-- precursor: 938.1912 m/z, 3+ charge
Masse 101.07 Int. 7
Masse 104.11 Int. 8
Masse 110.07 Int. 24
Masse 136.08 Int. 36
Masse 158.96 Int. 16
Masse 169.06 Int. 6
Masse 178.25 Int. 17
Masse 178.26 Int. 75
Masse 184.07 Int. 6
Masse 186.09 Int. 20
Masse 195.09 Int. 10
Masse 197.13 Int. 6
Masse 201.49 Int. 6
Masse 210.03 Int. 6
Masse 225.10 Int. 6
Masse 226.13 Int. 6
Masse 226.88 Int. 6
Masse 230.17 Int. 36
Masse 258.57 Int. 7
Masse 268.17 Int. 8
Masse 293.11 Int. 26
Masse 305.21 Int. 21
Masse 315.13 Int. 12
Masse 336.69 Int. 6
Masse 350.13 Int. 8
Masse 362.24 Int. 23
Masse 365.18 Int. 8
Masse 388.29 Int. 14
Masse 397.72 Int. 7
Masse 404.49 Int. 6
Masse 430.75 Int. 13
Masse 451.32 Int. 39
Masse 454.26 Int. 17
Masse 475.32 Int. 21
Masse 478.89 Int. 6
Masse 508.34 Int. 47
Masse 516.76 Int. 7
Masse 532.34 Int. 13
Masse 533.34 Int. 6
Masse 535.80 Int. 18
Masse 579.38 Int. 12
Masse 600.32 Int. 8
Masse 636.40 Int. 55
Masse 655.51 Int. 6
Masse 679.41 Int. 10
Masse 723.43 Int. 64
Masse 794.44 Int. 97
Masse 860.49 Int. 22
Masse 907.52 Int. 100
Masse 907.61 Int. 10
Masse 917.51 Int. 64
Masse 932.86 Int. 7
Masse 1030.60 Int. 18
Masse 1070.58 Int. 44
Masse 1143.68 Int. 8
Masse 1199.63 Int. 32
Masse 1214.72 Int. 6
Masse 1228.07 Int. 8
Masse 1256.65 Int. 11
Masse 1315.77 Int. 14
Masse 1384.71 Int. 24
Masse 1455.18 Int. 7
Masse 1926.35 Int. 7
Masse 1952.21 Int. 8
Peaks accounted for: y1 +K(+304.21) at 451.32 | y2 +G at 508.34 | y3 +A at 579.38 | y4 +G at 636.40 | y5 +S at 723.43 | y6 +H at 860.49 | y6^2+ at 430.75 | y7 +G at 917.51 | y8 +L at 1030.60 | y9 +L at 1143.68 | y10 +A at 1214.72 | y11 +T at 1315.77 | b1 +(+304.21)-G at 362.24 | b2 +L at 475.32 | b3 +G at 532.34 | b4 +F at 679.41 | b5 +D at 794.44 | b6 +I at 907.52 | b7 +Y at 1070.58 | b8 +E at 1199.63 | b9 +G at 1256.65 | b10 +Q at 1384.71 | internal GQ at 186.09 | internal GH at 195.09 | internal HS at 225.10 | internal YE at 293.11 | internal EGQ at 315.13 | internal YEG at 350.13 | Q immonium at 101.07 | H immonium at 110.07 | Y immonium at 136.08 | cleaved tag at 305.21
Sequences that fit:
1. (+304.21)-GLGFDIYEGQITALLGHSGAGK(+304.21), firm
Calculated mass: 2811.5416 Da
Explained intensity: 71%
Cleavages seen: 21 of 21
Precursor neutral mass: 2811.552 Da
Order not shown by the fragments: none

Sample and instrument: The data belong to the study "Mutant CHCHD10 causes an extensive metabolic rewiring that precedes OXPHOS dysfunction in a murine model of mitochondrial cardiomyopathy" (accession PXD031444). The sample is from Mus musculus. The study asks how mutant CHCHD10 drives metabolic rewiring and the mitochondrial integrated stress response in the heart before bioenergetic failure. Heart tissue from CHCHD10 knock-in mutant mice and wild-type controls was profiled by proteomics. Recorded for this sample: material: heart. The proteins were cleaved with trypsin. The peptide ions were fragmented by HCD; the mass spectrometer was Orbitrap Fusion Lumos.